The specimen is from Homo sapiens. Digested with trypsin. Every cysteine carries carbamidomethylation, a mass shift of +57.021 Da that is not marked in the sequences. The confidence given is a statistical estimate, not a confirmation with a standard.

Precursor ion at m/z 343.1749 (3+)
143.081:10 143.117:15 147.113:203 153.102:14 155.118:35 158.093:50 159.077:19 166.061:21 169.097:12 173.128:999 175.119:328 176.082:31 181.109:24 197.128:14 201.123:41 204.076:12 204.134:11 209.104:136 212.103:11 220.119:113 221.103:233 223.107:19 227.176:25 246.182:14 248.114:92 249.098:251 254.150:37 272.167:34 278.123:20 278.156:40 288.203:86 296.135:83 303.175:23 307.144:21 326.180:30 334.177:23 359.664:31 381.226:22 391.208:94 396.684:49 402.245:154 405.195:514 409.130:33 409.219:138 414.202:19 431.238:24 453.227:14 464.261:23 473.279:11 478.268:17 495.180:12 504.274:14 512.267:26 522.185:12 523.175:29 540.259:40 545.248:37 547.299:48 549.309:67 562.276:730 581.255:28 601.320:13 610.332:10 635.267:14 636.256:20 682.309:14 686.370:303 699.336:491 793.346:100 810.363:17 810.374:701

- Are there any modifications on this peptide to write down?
  None.

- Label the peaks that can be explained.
  173.128 [a2], 562.276 [y4], 699.336 [y5], 175.119 [y1], 402.245 [y3], 288.203 [y2], 158.093 [y1-NH3], 201.123 [b2], 545.248 [y4-NH3], 414.202 [y6^2], 810.363 [y6-NH3], 682.309 [y5-NH3]

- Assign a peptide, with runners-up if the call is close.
  SIQHCNIR
Confidence: 99%

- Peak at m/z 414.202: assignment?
  m/z: 414.202 | Ion: y6^2 | Description: the last 6 residues (QHCNIR), charge 2+